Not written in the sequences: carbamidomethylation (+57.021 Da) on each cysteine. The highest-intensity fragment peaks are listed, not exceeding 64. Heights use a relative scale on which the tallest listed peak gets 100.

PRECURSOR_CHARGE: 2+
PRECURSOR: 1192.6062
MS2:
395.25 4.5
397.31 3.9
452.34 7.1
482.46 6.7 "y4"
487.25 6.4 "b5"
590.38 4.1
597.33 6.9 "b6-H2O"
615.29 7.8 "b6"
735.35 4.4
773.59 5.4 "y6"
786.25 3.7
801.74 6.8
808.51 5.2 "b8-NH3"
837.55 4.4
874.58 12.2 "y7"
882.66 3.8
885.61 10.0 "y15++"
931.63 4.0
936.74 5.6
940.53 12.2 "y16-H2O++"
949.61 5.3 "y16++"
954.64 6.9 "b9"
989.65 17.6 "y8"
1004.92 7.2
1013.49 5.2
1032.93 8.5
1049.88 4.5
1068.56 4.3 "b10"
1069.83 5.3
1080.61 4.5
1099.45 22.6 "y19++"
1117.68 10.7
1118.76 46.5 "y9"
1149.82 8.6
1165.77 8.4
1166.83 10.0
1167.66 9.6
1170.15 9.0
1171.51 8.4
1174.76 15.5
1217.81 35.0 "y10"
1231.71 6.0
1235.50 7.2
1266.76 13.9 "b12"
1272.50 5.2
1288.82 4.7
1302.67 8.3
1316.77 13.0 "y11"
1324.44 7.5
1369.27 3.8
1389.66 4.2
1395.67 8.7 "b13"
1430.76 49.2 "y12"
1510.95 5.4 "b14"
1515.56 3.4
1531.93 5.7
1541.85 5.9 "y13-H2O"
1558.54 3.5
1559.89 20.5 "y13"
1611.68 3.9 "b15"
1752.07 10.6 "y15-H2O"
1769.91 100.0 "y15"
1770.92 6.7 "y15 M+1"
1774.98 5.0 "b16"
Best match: SVNADQPLENVVEDTYQTIIK[Label:13C(6)15N(2)] (prob. 0.99)
Mods: a heavy SILAC label on K21 | Precursor error: -0.8 ppm | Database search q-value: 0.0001 | Species: Staphylococcus aureus

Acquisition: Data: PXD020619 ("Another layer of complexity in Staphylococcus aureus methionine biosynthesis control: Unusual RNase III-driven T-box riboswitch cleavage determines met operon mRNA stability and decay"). The sample was prepared from Staphylococcus aureus subsp. aureus str. Newman. Experimental condition: strain: Newman; material: cells; medium: chemically defined medium without methionine; treatment: methionine addition after methionine deprivation; dose: 10 mM methionine. Proteins were proteolysed with trypsin. Expect fragment mass errors of up to 0.5 m/z.